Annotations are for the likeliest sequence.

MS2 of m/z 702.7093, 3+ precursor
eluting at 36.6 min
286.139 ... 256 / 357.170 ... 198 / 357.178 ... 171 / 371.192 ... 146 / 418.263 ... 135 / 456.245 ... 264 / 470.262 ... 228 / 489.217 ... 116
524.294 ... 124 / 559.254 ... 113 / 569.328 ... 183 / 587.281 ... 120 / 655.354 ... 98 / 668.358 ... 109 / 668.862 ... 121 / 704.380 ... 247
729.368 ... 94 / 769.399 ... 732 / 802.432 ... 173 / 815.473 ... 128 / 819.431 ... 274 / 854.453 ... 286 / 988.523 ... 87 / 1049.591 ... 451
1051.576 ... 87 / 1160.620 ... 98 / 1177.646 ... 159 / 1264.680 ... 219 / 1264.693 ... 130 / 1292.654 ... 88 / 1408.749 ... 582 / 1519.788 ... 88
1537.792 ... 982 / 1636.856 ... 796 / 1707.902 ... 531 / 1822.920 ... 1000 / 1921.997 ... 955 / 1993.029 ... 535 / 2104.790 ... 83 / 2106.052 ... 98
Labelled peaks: y(4) 418.263, y(7) +HFL 815.473, y(9) +PH 1049.591, y(10) +Q 1177.646, y(11) +S 1264.680, y(12) 2+ +A 668.358, y(14) +MA 1537.792, y(14) 2+ 769.399, y(15) +V 1636.856, y(16) +A 1707.902, y(16) 2+ 854.453, y(17) +D 1822.920, y(18) +V 1921.997, y(19) +A 1993.029, b(5) 470.262, b(6) +V 569.328, y(10)-NH3 1160.620, y(14)-H2O 1519.788, internal AVD 286.139, internal AVDA 357.178, y(12) 2+ isotope 668.862
Proposed sequence: IAVDAVMAASQPHHFLAVTK
How sure: 99%
Mods: none; Elemental formula: C95H152N26O26S; Precursor mass error: -1.5 ppm; Explained intensity: 72%; Source protein: Phospho-2-dehydro-3-deoxyheptonate aldolase (CCNA_01463, A0A0H3C6M7); Protein positions: 206-225; Observed mass: 2105.106 Da; Order not fixed by the main ion series: M7-A8, P12-H13, H14-L16, A17-K20

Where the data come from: Taxonomy: Caulobacter vibrioides NA1000. Sample conditions: strain: NA1000; material: whole cells. Proteins were proteolysed with trypsin. Instrument | timsTOF Pro.